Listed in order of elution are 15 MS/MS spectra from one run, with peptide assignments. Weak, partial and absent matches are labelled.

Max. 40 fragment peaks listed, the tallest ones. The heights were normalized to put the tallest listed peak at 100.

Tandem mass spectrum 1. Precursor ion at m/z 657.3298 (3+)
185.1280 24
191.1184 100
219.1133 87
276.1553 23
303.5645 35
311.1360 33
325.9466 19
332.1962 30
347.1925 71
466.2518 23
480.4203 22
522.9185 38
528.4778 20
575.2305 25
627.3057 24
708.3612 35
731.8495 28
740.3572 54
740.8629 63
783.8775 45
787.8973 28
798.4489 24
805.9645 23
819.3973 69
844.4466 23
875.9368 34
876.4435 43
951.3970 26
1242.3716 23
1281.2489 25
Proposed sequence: AFLASPEHM(ox)NRPINGNGK isolated at M+1, probability 85%
Molecular formula: C84H133N27O26S | Neutral mass: 1968.968 Da (M+1 peak) | Order not shown by the fragments: A1-F2, P6-E7, H8-I13, N14-K18
Identified fragments: y11(2+) (627.3057), y13(2+) (740.3572), y14(2+) (783.8775), y15(2+) (819.3973), y16(2+) (875.9368), b2 (219.1133), b3 (332.1962), b13(2+) (740.8629), y13-CH4SO(2+) (708.3612), y13-NH3(2+) (731.8495), a2 (191.1184), int LA (185.1280), y16(2+) iso1 (876.4435)

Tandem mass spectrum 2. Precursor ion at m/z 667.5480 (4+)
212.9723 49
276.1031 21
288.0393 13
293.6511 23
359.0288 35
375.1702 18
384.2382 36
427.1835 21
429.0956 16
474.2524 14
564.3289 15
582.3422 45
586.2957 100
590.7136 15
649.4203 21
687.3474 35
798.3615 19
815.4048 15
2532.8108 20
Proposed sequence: M(ox)QVDQEEPHVEEQQQQTPAENR isolated at M+1, probability 55%
Neutral mass: 2666.163 Da (M+1 peak)
Identified fragments: y5 (586.2957), y5(2+) (293.6511), y6 (687.3474), y7 (815.4048), b2 (276.1031), b3 (375.1702)

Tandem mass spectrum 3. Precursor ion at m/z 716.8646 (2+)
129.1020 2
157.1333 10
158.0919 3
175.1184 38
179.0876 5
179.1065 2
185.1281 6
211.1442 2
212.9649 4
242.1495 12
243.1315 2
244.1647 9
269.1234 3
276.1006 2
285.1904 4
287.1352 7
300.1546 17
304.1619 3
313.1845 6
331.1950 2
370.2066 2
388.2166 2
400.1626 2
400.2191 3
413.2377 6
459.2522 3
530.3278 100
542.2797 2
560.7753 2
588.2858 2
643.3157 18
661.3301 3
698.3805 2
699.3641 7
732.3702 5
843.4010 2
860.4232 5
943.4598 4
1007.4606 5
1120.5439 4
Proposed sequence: ALGALM(ox)QAW(ox)AGSPK, probability 90%
Molecular formula: C63H101N17O19S | Precursor error: -2.4 ppm | Neutral mass: 1431.715 Da | Order not shown by the fragments: A1-L2, P13-K14
Identified fragments: y2 (244.1647), y3 (331.1950), y4 (388.2166), y5 (459.2522), y6 (661.3301), y7 (732.3702), y8 (860.4232), y9 (1007.4606), y10 (1120.5439), y10(2+) (560.7753), b2 (185.1281), b3 (242.1495), b4 (313.1845), y1-H2O (129.1020), y4-H2O (370.2066), y6-H2O (643.3157), y8-NH3 (843.4010), y9-CH4SO (943.4598), a2 (157.1333), a4 (285.1904)

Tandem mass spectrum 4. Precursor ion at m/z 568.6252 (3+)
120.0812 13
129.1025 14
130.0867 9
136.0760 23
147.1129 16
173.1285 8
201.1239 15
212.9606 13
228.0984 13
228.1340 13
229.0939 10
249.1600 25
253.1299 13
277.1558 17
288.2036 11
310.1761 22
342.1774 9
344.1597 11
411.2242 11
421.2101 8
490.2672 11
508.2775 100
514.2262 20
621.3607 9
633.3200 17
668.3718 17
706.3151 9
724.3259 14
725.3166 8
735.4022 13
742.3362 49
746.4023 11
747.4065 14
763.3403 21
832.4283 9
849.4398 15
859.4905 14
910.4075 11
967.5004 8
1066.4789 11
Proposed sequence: (fo)-NKQDLDINNIPTYK, probability 85%
Molecular formula: C74H118N20O26 | Precursor error: +0.7 ppm | Neutral mass: 1702.854 Da | Order not shown by the fragments: N1-K2, Q3-D4, L5-D6
Identified fragments: y1 (147.1129), y2 (310.1761), y3 (411.2242), y4 (508.2775), y5 (621.3607), y6 (735.4022), y7 (849.4398), b2(2+) (136.0760), b4 (514.2262), b6 (742.3362), y1-H2O (129.1025), y1-NH3 (130.0867), y4-H2O (490.2672), y7-NH3 (832.4283), b2-H2O (253.1299), b6-H2O (724.3259), b6-NH3 (725.3166), b9-NH3 (1066.4789), int IN (228.1340), int NN (229.0939), int INN (342.1774)

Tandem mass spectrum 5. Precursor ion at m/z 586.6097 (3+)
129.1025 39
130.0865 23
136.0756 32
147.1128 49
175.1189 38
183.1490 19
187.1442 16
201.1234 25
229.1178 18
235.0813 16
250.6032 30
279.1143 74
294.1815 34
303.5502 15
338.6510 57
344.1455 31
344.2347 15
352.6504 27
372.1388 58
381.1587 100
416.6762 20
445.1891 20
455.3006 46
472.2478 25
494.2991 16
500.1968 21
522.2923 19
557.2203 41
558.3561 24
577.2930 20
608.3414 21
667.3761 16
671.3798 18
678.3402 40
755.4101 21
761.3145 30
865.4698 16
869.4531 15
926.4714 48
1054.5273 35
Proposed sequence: HN(-nh3)HQGFGAGNFNSLFK, probability 70%
Neutral mass: 1756.807 Da
Identified fragments: y1 (147.1128), y2 (294.1815), y4 (494.2991), y5 (608.3414), y6 (755.4101), y7 (869.4531), y8 (926.4714), y10 (1054.5273), b2 (235.0813), b3 (372.1388), b4 (500.1968), b4(2+) (250.6032), b5 (557.2203), b5(2+) (279.1143), b6(2+) (352.6504), b7 (761.3145), b7(2+) (381.1587), b8(2+) (416.6762), b9(2+) (445.1891), y1-H2O (129.1025), y1-NH3 (130.0865), a3 (344.1455), int SL (201.1234)

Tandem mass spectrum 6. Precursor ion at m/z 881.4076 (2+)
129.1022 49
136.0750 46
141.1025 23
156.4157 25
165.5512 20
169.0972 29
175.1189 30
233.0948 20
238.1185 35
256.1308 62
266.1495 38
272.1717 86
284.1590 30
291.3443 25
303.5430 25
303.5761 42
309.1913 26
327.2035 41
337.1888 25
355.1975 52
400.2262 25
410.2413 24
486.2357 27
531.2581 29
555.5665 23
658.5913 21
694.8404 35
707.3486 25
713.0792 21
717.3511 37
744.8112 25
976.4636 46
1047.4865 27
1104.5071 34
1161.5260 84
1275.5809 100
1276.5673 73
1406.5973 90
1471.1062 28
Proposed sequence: APSVMNGGAQMWMQPR isolated at M+1, probability 99%
Molecular formula: C74H117N23O21S3 | Neutral mass: 1760.801 Da (M+1 peak) | Order not shown by the fragments: A1-P2, A9-M11, W12-M13
Identified fragments: y1 (175.1189), y2 (272.1717), y3 (400.2262), y5 (717.3511), y8 (1047.4865), y9 (1104.5071), y10 (1161.5260), y11 (1275.5809), y12 (1406.5973), b2 (169.0972), b3 (256.1308), b4 (355.1975), b5 (486.2357), b3-H2O (238.1185), b4-H2O (337.1888), a2 (141.1025), a4 (327.2035), int PSV-H2O (266.1495), int PSV (284.1590)

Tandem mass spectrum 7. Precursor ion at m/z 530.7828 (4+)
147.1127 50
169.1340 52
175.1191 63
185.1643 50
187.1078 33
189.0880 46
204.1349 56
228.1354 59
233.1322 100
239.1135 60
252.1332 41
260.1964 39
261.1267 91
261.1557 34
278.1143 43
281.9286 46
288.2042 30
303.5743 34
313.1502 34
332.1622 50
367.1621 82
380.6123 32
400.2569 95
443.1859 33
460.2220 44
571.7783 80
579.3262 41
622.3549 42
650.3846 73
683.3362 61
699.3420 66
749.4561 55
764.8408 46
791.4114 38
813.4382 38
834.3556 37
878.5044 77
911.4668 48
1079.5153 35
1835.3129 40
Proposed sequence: M(ox)LAQPLKDNDVEVYNIIK isolated at M+1, probability 99%
Molecular formula: C94H155N23O30S | Neutral mass: 2119.102 Da (M+1 peak) | Order not shown by the fragments: M1-L2, P5-D10, Y14-I16
Identified fragments: y1 (147.1127), y2 (260.1964), y5 (650.3846), y6 (749.4561), y7 (878.5044), b2 (261.1267), b3 (332.1622), b4 (460.2220), b10(2+) (571.7783), a2 (233.1322), int PLKDND (683.3362)

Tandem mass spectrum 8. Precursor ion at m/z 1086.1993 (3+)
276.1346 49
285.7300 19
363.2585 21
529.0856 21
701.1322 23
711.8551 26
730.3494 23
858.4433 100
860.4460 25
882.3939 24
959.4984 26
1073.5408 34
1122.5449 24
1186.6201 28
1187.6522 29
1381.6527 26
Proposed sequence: VM(ox)PHTEAQIVN(deam)TETGTLTELNTPGELC(pam)IR isolated at M+1, probability 45%; or VM(ox)PHTEAQIVNTETGTLTELNTPGELC(pam)IR isolated at M+2, probability 10%
The extra dalton could be deamidation or an isotope peak.
Neutral mass: 3255.576 Da (M+1 peak)
Identified fragments (top candidate): y7 (858.4433), y8 (959.4984), y9 (1073.5408), y10 (1186.6201), b10 (1122.5449)

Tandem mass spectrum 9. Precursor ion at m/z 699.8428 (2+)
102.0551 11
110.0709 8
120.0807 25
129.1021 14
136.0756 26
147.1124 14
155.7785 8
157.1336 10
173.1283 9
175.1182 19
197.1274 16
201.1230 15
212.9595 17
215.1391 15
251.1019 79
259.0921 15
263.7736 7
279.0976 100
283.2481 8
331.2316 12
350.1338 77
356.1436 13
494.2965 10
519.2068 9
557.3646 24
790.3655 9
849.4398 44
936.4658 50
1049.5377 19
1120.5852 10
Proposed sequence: DYALSPE(me)DYALK, probability 80%; or DYALSPED(me)YALK, probability 5%
These differ only in where the modification sits.
Neutral mass: 1397.671 Da
Identified fragments (top candidate): y1 (147.1124), y3 (331.2316), y4 (494.2965), y7 (849.4398), y8 (936.4658), y10 (1120.5852), b2 (279.0976), b3 (350.1338), b7 (790.3655), y1-H2O (129.1021), a2 (251.1019), int LS-CO (173.1283), int LS (201.1230), int E(me)D (259.0921), int PE(me)D (356.1436), int PE(me)DY (519.2068), imm. Y (136.0756)

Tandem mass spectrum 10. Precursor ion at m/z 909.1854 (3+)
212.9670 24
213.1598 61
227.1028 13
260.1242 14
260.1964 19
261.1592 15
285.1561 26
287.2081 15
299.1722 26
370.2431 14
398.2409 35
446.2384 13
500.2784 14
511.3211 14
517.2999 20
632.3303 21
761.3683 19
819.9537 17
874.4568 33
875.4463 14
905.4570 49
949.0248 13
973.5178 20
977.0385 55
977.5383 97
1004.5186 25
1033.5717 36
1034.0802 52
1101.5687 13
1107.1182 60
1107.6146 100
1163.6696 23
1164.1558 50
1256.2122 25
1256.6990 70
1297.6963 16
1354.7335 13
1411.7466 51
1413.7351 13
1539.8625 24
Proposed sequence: LVGQIFLGGSIVKGGPVQVLEDQELK isolated at M+2, probability 99%
Molecular formula: C124H207N31O37 | Neutral mass: 2724.534 Da (M+2 peak) | Order not shown by the fragments: L1-V2, G3-Q4, G8-I11, P16-V17, Q23-E24, L25-K26
Identified fragments: y2 (260.1964), y4 (517.2999), y5 (632.3303), y6 (761.3683), y7 (874.4568), y8 (973.5178), y9 (1101.5687), y11 (1297.6963), y12 (1354.7335), y13 (1411.7466), y14 (1539.8625), y15(2+) (819.9537), y19(2+) (977.0385), y20(2+) (1033.5717), y21(2+) (1107.1182), y22(2+) (1163.6696), y24(2+) (1256.2122), b2 (213.1598), b4 (398.2409), b5 (511.3211), y4-NH3 (500.2784), a4 (370.2431), int IF (261.1592), int VGQ (285.1561), int GQI (299.1722), int GQIF (446.2384), y19(2+) iso1 (977.5383), y20(2+) iso1 (1034.0802), y21(2+) iso1 (1107.6146)

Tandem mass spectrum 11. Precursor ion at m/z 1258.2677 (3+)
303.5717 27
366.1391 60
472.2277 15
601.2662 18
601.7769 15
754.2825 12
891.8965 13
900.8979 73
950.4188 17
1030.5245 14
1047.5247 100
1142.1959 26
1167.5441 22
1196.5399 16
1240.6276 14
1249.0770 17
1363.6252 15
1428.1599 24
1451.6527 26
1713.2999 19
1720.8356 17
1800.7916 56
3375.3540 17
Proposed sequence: ALYPLM(ox)NVEDLYGTLYVPHDGTMDPAGTC(pam)TSLAR isolated at M+1, probability 45%; or ALYPLM(ox)N(deam)VEDLYGTLYVPHDGTMDPAGTC(pam)TSLAR, probability 10%
The extra dalton could be deamidation or an isotope peak.
Neutral mass: 3771.781 Da (M+1 peak)
Identified fragments (top candidate): y14 (1451.6527), y17 (1800.7916), y17(2+) (900.8979), y22(2+) (1167.5441), y23(2+) (1249.0770), y31(3+) (1142.1959), b9 (1047.5247), y17-H2O(2+) (891.8965)

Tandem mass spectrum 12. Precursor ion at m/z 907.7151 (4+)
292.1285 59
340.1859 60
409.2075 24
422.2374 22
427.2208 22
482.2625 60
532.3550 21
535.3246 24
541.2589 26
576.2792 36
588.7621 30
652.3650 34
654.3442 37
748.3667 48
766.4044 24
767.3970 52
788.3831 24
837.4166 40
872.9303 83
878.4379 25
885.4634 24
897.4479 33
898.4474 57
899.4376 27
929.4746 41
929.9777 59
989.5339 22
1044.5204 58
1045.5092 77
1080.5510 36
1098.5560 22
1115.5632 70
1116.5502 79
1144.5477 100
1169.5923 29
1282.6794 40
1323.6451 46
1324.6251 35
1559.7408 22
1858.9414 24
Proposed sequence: YQQGVPEGVHDLPPGVALPLESNLAFMNGISFTK isolated at M+2, probability 40%; or YQQGVPEGVHDLPPGVALPLESNLAFMN(deam)GISFTK isolated at M+1, probability 30%; or YQQGVPEGVHDLPPGVALPLESN(deam)LAFMNGISFTK isolated at M+1, probability 15%
The extra dalton could be deamidation or an isotope peak.
Neutral mass: 3626.831 Da (M+2 peak)
Identified fragments (top candidate): y4 (482.2625), y6 (652.3650), y7 (766.4044), y8 (897.4479), y9 (1044.5204), y10 (1115.5632), b2 (292.1285), b5 (576.2792), b12 (1323.6451), b16(2+) (837.4166), b17(2+) (872.9303), b18(2+) (929.4746), b25-H2O(2+) (1282.6794), int PLE (340.1859), int PPGVA (422.2374), int PLES (427.2208), int PPGVAL (535.3246), int PLESN (541.2589), int PLESNL (654.3442), y8 iso1 (898.4474), b18(2+) iso1 (929.9777)

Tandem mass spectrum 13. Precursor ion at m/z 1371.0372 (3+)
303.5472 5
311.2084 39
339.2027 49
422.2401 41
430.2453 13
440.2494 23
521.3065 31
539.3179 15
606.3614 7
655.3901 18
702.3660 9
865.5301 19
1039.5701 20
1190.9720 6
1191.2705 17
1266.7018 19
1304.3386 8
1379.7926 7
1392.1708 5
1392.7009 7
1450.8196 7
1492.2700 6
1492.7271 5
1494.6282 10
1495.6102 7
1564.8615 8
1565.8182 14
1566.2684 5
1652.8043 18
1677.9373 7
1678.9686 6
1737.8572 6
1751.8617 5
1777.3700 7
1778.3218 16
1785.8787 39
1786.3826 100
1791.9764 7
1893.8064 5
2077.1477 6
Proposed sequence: TVPAAVPGIC(pam)FLSGGMSEEDATLN(deam)LNAINLC(pam)PLPKPWK isolated at M+1, probability 55%; or TVPAAVPGIC(pam)FLSGGMSEEDATLNLNAINLC(pam)PLPKPWK isolated at M+2, probability 30%
The extra dalton could be deamidation or an isotope peak.
Neutral mass: 4110.090 Da (M+1 peak)
Identified fragments (top candidate): y3 (430.2453), y5 (655.3901), y7 (865.5301), y8 (1039.5701), y10 (1266.7018), y11 (1379.7926), y12 (1450.8196), y13 (1564.8615), y14 (1677.9373), y25(2+) (1392.1708), y29(2+) (1652.8043), y31(2+) (1737.8572), y32(2+) (1786.3826), b5 (440.2494), b6 (539.3179), y32-H2O(2+) (1777.3700), b5-H2O (422.2401), b6-H2O (521.3065), int VPAA (339.2027), int PGIC(pam)FL (702.3660)

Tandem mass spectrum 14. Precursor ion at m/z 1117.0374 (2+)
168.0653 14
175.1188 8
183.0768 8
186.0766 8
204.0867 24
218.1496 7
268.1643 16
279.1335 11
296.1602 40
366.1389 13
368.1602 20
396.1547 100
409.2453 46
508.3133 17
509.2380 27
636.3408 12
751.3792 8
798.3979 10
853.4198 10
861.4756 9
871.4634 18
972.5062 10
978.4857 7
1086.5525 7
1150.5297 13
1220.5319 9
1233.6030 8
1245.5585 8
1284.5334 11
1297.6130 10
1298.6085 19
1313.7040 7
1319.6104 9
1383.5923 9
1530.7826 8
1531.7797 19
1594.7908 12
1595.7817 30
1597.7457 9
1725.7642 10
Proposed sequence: (fo)-GPLLVQDVVFTDEM(ox)AHFDR, probability 40%
Neutral mass: 2232.060 Da
Identified fragments: y1 (175.1188), y10 (1284.5334), y11 (1383.5923), y14 (1725.7642), b2 (183.0768), b3 (296.1602), b4 (409.2453), b5 (508.3133), y10-CH4SO (1220.5319), y11-CH4SO (1319.6104), a3 (268.1643)

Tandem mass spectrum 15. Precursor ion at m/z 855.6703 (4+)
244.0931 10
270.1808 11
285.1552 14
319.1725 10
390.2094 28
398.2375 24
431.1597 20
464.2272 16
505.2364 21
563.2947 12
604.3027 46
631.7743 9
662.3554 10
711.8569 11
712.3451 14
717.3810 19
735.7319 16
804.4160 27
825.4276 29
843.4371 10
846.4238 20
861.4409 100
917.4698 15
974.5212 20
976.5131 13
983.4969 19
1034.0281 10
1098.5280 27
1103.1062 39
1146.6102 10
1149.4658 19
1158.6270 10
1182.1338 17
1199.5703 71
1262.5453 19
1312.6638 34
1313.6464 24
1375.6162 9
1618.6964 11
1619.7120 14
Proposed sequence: DQDFHSGTFGGILNEPM(ox)ADLVALLGSLVDASGR isolated at M+1, probability 85%
Molecular formula: C148H232N40O51S | Neutral mass: 3418.652 Da (M+1 peak) | Order not shown by the fragments: D1-Q2, D3-G11, N14-E15, P16-V21, A22-L23, S31-R33
Identified fragments: y3 (319.1725), y4 (390.2094), y5 (505.2364), y6 (604.3027), y7 (717.3810), y8 (804.4160), y9 (861.4409), y10 (974.5212), y12 (1158.6270), b2 (244.0931), b11 (1149.4658), b12 (1262.5453), b12(2+) (631.7743), b13 (1375.6162), b15 (1618.6964), y9-H2O (843.4371), int GILN (398.2375), int PM(ox)AD (431.1597), b15 iso1 (1619.7120)

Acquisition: Organism of origin: Bos taurus. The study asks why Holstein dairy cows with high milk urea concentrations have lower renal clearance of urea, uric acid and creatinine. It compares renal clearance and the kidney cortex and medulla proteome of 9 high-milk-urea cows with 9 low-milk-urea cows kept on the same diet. Sample details: strain: German Holstein; material: kidney cortex and medulla; medium: total mixed ration, 15% crude protein. Proteolysis: trypsin. Spectra from Q Exactive HF.